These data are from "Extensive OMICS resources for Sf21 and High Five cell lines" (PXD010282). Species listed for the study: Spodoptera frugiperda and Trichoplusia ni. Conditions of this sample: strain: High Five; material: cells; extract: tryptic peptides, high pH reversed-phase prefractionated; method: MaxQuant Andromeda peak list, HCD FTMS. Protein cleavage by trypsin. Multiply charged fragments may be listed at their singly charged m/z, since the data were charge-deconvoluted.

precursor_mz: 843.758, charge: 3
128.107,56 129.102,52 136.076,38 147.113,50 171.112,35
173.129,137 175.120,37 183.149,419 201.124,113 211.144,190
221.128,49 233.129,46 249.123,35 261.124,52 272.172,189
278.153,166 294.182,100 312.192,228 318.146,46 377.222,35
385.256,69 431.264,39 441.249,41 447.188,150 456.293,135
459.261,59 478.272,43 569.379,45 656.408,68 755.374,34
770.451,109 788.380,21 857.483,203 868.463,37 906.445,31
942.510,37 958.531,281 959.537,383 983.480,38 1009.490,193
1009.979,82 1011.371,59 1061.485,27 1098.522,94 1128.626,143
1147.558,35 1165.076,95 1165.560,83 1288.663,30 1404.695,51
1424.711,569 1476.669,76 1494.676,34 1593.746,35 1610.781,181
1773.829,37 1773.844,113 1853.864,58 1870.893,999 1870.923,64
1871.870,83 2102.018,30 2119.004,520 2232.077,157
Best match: VTPITFPYGEPTKDDINYTVMK
ID confidence: 99%
Explained intensity: 65%
Precursor neutral mass: 2528.252 Da
Matched peaks: 147.113 y1, 278.153 y2, 377.222 y3, 478.272 y4, 755.374 y6, 868.463 y7, 983.480 y8, 1098.522 y9, 1424.711 y12, 1610.781 y14, 1773.829 y15, 1870.893 y16, 1009.490 y17^2, 2119.004 y18, 2232.077 y19, 1165.076 y20^2, 201.124 b2, 129.102 y1-18, 261.124 y2-17, 1593.746 y14-17, 1853.864 y16-17, 1870.923 b17-18, 173.129 a2, 183.149 internal PI-28, 211.144 internal PI, 221.128 internal TF-28, 249.123 internal TF, 294.182 internal TPI-18, 312.192 internal TPI, 318.146 internal PYG, 447.188 internal PYGE, 459.261 internal PITF, 136.076 immonium Y